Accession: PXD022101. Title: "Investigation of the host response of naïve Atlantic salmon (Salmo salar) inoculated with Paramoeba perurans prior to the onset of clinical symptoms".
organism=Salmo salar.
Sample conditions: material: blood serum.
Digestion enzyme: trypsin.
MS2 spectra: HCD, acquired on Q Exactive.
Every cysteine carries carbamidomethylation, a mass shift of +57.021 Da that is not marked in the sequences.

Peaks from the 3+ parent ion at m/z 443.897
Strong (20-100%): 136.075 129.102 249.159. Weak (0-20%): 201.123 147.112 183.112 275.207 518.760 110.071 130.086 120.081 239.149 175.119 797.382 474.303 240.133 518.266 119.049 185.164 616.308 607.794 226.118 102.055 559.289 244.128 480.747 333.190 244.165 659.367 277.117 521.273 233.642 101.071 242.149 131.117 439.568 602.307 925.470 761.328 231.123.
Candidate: YIQKFEMDKK
Reliability: 0.90
Elemental formula: C61H96N14O17S
Calculated monoisotopic mass: 1328.6799 Da
Explained intensity: 66%
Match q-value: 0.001
Peak identities: 136.075 Y immonium | 129.102 y(1)-18 | 249.159 a(2) | 147.112 y(1) | 275.207 y(2) | 518.760 y(8)-17^2+ | 130.086 y(1)-17 | 120.081 F immonium | 797.382 y(6) | 518.266 y(8)-18^2+ | 102.055 E immonium | 244.128 int(DK) | 277.117 int(FE) | 521.273 y(4) | 101.071 Q immonium | 242.149 int(IQ) | 925.470 y(7)